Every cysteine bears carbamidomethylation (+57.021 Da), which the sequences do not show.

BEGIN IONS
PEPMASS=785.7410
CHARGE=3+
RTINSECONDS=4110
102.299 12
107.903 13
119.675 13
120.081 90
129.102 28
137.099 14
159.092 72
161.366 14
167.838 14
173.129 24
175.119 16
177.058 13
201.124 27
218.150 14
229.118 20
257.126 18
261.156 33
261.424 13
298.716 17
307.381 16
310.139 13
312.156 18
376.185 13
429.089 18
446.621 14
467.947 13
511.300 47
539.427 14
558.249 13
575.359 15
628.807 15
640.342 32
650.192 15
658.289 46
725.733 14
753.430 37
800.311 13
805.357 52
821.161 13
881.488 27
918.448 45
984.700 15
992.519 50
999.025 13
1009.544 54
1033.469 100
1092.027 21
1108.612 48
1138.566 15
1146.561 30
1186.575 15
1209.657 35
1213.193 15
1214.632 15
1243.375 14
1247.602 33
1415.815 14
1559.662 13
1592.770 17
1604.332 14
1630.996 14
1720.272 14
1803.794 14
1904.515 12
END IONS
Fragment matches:
mz,ion
261.156,y2
511.300,y4
640.342,y5
753.430,y6
881.488,y7
1009.544,y8
1108.612,y9
1209.657,y10
658.289,b5
805.357,b6
918.448,b7
1033.469,b8
1146.561,b9
1247.602,b10
129.102,y1-H2O
992.519,y8-NH3
173.129,internal TV-CO
201.124,internal TV
229.118,internal LD
257.126,internal QQ
376.185,internal FLD
120.081,imm. F
Call: (+43.01)-RNENTFLDLTVQQIEHLNK (99%)
Error: +1.4 ppm; Share of listed intensity explained: 57%; Measured neutral mass: 2354.201 Da; Order taken from the database: R1-T5, H16-L17, N18-K19

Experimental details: Sample origin: Homo sapiens. Recorded for this sample: clinical group: histologically normal; time: adult; material: CD4+ T cells; extract: basic reversed-phase peptide fractionation; method: basic reversed-phase fractionation, LTQ Orbitrap Velos; fraction: 17. Fragmented by HCD.